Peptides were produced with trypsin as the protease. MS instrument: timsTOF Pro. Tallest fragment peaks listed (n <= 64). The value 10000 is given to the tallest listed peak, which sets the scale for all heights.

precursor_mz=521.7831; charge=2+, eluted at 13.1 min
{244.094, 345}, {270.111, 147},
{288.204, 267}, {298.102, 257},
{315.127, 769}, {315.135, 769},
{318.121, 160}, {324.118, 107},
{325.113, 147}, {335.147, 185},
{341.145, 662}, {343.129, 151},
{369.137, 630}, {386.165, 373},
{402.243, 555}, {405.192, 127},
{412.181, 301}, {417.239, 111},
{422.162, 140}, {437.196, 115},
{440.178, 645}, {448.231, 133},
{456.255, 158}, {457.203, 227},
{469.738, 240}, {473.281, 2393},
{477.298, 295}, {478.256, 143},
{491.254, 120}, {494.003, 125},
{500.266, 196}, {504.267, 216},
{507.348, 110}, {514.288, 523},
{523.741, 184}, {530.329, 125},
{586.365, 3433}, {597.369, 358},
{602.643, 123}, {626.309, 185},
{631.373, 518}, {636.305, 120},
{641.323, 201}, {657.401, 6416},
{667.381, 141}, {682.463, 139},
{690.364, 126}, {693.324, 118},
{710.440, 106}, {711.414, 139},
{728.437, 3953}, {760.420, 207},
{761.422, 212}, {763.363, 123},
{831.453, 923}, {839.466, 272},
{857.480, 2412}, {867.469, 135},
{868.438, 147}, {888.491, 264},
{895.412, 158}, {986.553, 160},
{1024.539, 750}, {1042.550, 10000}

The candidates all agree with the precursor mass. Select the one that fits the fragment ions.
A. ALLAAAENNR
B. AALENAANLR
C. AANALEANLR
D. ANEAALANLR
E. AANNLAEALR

ANEAALANLR, listed as D. Matched fragment ions of the b and y series: 1 for A, 5 for B, 5 for C, 11 for D and 2 for E.

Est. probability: 99%
Marked peaks: 657.401 y6, 728.437 y7, 586.365 y5, 857.480 y8, 473.281 y4, 315.127 b3, 440.178 b5-NH3, 369.137 b4-NH3, 402.243 y3, 386.165 b4, 244.094 internal NE, 839.466 y8-H2O, 288.204 y2, 298.102 b3-NH3, 457.203 b5, 641.323 b7, 456.255 y4-NH3, 711.414 y7-NH3